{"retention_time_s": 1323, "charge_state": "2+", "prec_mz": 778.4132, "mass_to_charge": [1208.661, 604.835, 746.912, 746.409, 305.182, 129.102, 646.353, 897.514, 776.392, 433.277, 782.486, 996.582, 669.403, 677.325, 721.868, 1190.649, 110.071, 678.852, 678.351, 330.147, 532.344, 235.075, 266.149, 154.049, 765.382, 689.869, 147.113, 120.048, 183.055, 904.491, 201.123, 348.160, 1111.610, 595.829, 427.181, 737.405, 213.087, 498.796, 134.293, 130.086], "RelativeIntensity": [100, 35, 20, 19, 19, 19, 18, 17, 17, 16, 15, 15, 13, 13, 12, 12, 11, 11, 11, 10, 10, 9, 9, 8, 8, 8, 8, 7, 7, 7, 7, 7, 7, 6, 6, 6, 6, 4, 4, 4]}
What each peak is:
  1208.661 y11
  604.835 y11++
  746.912 prec-CH4SO++ isotope
  746.409 prec-CH4SO++
  305.182 y3
  129.102 y1-H2O
  646.353 y12-CH4SO++
  897.514 y8
  433.277 y4
  782.486 y7
  996.582 y9
  669.403 y6
  677.325 internal PDVDLH
  721.868 y13++
  1190.649 y11-H2O
  110.071 immonium H
  678.852 y12++ isotope
  678.351 y12++
  330.147 b3-H2O
  532.344 y5
  235.075 internal SM(ox)
  689.869 y13-CH4SO++
  147.113 y1
  201.123 b2
  348.160 b3
  1111.610 y10
  595.829 y11-H2O++
  427.181 internal PDVD
  213.087 internal PD
  498.796 y9++
  130.086 y1-NH3
What it could be: {"ISM(ox)PDVDLHVKGTK": "99%"}
Modified residues: oxidation on M3; Theoretical neutral mass: 1554.8076 Da; Intensity explained: 86%; Species: Homo sapiens; Neutral mass: 1554.812 Da; Order not shown by the fragments: G12-T13

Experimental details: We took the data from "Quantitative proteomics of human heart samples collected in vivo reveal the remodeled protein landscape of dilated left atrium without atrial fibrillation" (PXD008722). The sample was taken from Homo sapiens. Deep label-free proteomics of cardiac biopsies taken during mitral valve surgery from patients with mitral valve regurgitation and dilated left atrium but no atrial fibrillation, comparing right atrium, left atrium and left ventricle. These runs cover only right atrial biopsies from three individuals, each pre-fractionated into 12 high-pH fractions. Sample conditions: material: right atrium biopsy; clinical group: mitral valve regurgitation; fraction: 8. Protease for the digest: trypsin. Run on Q Exactive, fragmented with HCD.